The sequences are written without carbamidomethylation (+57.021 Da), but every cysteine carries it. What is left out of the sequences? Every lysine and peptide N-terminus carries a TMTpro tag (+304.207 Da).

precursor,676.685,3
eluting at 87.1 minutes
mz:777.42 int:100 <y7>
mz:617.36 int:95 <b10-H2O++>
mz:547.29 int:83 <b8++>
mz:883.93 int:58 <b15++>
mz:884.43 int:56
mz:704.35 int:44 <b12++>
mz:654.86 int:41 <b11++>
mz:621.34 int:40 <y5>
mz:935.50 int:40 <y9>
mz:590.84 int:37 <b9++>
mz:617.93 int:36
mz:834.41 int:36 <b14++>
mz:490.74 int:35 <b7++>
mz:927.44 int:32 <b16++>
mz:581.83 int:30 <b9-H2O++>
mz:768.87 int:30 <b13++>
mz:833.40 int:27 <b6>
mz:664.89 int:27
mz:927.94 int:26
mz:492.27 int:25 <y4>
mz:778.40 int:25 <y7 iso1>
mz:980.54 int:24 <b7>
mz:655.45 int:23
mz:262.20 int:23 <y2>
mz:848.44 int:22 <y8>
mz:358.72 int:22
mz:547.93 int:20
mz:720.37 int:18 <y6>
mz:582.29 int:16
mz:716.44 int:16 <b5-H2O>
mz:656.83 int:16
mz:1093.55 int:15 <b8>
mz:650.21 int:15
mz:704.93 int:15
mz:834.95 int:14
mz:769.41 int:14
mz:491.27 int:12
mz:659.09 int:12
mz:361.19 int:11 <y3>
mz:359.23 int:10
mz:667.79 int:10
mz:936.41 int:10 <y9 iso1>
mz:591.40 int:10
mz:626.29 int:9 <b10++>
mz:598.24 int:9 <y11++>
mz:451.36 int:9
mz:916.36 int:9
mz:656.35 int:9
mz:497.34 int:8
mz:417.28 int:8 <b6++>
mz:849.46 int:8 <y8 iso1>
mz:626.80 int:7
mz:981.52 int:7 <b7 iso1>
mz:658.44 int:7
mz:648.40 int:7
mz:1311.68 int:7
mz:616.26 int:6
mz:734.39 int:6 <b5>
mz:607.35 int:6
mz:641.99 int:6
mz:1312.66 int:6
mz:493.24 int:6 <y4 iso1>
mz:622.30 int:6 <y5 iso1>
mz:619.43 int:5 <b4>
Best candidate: AGEGDVFISAGVEMVSR (secure)
Mods: only the fixed ones
Elemental formula: C81[13C]7H143N21[15N]2O29S
Intensity explained: 69%
Bond coverage: 13 of 16
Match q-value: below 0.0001
Protein: 3-ketoacyl-CoA thiolase, Acetyl-CoA acetyltransferase (KY5_3277, A0A291Q9Z2)
Observed mass: 2027.033 Da
Residues the ladder does not order: A1-G4

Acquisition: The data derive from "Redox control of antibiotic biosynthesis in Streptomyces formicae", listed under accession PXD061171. The analysed material came from Streptomyces formicae. The sample: material: whole-cell biomass; medium: SFM agar; time: 5 days growth. Digestion of the proteins employed trypsin. Instrument used: Orbitrap Eclipse. Fragmentation used: CID. Expect fragment mass errors of up to 0.5 m/z.